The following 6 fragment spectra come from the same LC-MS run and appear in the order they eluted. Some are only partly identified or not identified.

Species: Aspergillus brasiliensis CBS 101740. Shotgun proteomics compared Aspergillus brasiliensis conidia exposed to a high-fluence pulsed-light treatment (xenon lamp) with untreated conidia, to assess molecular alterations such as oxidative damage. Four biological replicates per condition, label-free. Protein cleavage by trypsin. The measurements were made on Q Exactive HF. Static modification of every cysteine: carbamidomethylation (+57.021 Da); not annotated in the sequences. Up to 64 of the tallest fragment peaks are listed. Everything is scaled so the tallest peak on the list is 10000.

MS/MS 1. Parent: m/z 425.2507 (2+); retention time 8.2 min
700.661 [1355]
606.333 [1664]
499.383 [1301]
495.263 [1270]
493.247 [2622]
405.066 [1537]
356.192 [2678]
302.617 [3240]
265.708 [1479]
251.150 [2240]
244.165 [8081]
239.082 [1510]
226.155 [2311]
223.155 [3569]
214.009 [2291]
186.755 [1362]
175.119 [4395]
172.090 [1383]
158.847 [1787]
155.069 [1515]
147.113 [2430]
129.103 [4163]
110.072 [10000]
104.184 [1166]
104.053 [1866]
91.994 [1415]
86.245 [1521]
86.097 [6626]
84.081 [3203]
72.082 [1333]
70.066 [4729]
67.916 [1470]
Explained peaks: y1+ = 147.113 | y2+ = 244.165 | b2+ = 251.150 | b4+ = 493.247 | b5+ = 606.333 | y1-H2O+ = 129.103 | y2-H2O+ = 226.155 | a2+ = 223.155 | internal-LQN = 356.192 | imm P = 70.066 | imm K-NH3 = 84.081 | imm L/I = 86.097 | imm H = 110.072
Putative IDs:
- HLQNLPK	strong, 85%
- none of these	very weak, 15%
PTMs: none
Formula: C38H64N12O10
Calculated monoisotopic mass: 848.4868 Da
Error: +0.0 ppm
Cleavages seen: 4 of 6
Protein's organism: Aspergillus brasiliensis
Stretches of unproven order: H1-L2, Q3-N4

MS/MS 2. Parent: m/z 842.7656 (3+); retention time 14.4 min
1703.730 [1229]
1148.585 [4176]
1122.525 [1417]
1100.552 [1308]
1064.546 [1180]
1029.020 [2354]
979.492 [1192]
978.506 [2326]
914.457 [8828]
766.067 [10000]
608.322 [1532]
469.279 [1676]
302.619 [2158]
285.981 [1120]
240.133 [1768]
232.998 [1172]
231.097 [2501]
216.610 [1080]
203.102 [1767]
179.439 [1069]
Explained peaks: y11++ = 608.322 | y17++ = 914.457 | y18++ = 978.506 | y19++ = 1029.020 | y20++ = 1064.546 | y22++ = 1148.585 | y22+++ = 766.067 | b2+ = 231.097 | a2+ = 203.102 | internal-PAA = 240.133
Putative IDs:
- TEPAATKPLASEDTKPSVGGREER	strong, 90%
PTMs: none
Formula: C105H176N32O40
Calculated monoisotopic mass: 2525.2722 Da
Error: +1.1 ppm
Cleavages seen: 6 of 23
Protein's organism: Aspergillus brasiliensis
Stretches of unproven order: T1-E2, P3-A4, P8-D13, T14-R24

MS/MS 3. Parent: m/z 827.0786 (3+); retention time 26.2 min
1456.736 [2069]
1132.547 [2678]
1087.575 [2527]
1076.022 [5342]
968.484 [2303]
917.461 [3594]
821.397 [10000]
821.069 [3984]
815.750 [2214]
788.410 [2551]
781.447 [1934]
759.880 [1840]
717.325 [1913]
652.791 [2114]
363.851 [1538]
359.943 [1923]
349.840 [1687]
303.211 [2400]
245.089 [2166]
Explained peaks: y2+ = 303.211 | y7+ = 788.410 | y8+ = 917.461 | y10+ = 1087.575 | y20++ = 1076.022 | y21++ = 1132.547 | b12-NH3++ = 652.791 | parent-H2O+++ = 821.069 | parent-NH3+++ = 821.397
Putative IDs:
- QSISEAHRDPEAAGIEEAVGEKR	weak, 60%
- none of these	weak, 40%

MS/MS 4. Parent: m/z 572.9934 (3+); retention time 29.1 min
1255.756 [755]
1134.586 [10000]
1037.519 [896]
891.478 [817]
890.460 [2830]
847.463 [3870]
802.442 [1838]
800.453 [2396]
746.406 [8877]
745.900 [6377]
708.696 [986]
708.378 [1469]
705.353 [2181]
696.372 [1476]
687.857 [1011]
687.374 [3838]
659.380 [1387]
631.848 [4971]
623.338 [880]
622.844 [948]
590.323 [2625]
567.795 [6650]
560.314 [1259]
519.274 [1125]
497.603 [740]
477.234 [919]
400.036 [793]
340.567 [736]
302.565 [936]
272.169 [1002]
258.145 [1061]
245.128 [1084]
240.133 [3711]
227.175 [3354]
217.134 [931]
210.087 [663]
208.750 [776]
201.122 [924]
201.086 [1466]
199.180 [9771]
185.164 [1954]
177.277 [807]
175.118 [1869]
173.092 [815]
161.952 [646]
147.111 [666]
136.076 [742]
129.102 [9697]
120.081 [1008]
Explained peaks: y1+ = 175.118 | y4+ = 477.234 | y5+ = 590.323 | y6+ = 705.353 | y8+ = 890.460 | y9+ = 1037.519 | y9++ = 519.274 | y10+ = 1134.586 | y10++ = 567.795 | y11++ = 631.848 | y12++ = 696.372 | y13++ = 745.900 | y13+++ = 497.603 | y14++ = 802.442 | b2+ = 227.175 | y2-NH3+ = 245.128 | y11-H2O++ = 622.844 | y11-NH3++ = 623.338 | y12-H2O++ = 687.374 | y12-NH3++ = 687.857 | a2+ = 199.180 | internal-EK-H2O = 240.133 | internal-EK = 258.145 | imm F = 120.081 | y13++ iso1 = 746.406
Putative IDs:
- IIVEKPFGKDLQSSR	very strong, 99%
PTMs: none
Formula: C77H129N21O23
Calculated monoisotopic mass: 1715.9570 Da
Error: +0.8 ppm
Cleavages seen: 11 of 14
Protein's organism: Aspergillus brasiliensis
Stretches of unproven order: G8-K9, Q12-S14

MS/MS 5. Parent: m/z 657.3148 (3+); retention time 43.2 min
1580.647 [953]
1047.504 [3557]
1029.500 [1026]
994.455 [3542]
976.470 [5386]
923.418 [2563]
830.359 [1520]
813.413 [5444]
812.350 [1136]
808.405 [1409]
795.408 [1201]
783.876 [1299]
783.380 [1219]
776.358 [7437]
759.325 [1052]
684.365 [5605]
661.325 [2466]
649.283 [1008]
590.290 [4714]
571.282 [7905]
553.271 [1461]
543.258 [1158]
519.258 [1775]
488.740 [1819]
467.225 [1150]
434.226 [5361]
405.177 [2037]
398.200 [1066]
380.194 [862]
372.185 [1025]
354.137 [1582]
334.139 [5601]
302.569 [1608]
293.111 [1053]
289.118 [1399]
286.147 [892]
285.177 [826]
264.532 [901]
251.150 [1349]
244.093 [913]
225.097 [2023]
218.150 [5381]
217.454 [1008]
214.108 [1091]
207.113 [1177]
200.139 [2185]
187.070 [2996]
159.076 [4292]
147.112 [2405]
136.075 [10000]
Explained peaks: y1+ = 147.112 | y2+ = 218.150 | y4+ = 434.226 | y5+ = 571.282 | y5++ = 286.147 | y6+ = 684.365 | y7+ = 813.413 | y8+ = 976.470 | y8++ = 488.740 | y9+ = 1047.504 | y14++ = 783.380 | b2+ = 187.070 | b3+ = 334.139 | b4+ = 405.177 | b6+ = 590.290 | b8+ = 776.358 | b9+ = 923.418 | b10+ = 994.455 | y2-H2O+ = 200.139 | y5-H2O+ = 553.271 | y7-H2O+ = 795.408 | y7-H2O++ = 398.200 | y9-H2O+ = 1029.500 | b8-NH3+ = 759.325 | a2+ = 159.076 | internal-HS = 225.097 | internal-GDA = 244.093 | internal-IH = 251.150 | internal-YE = 293.111 | internal-HSE = 354.137 | internal-AKGD = 372.185 | internal-EIH = 380.194 | internal-EIHS = 467.225 | internal-YEIH = 543.258 | imm Y = 136.075 | y14++ iso1 = 783.876
Putative IDs:
- DAFAKGDAFAYEIHSEAK	very strong, 98%
PTMs: none
Formula: C89H128N22O29
Calculated monoisotopic mass: 1968.9218 Da
Error: +0.4 ppm
Cleavages seen: 13 of 17
Protein's organism: Aspergillus brasiliensis
Stretches of unproven order: D1-A2, K5-G6, D7-A8, S15-E16

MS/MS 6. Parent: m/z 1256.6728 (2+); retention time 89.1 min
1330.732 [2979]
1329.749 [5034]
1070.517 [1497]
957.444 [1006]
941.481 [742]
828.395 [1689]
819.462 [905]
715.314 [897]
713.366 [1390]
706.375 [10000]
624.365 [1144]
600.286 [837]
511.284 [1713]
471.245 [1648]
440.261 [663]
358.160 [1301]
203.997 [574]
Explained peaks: y6+ = 706.375 | y7+ = 819.462 | y13+ = 1329.749 | b4+ = 471.245 | b6+ = 713.366 | b7+ = 828.395 | b8+ = 941.481 | b9+ = 1070.517 | internal-LED = 358.160 | internal-PAASLA = 511.284
Putative IDs:
- ILEDLEDIEIPAASLAIPVFDTK	strong, 90%
PTMs: none
Formula: C115H186N24O38
Calculated monoisotopic mass: 2511.3360 Da
Error: -2.0 ppm
Cleavages seen: 8 of 22
Protein's organism: Aspergillus brasiliensis
Stretches of unproven order: I1-D4, L5-E6, P11-A16, P18-K23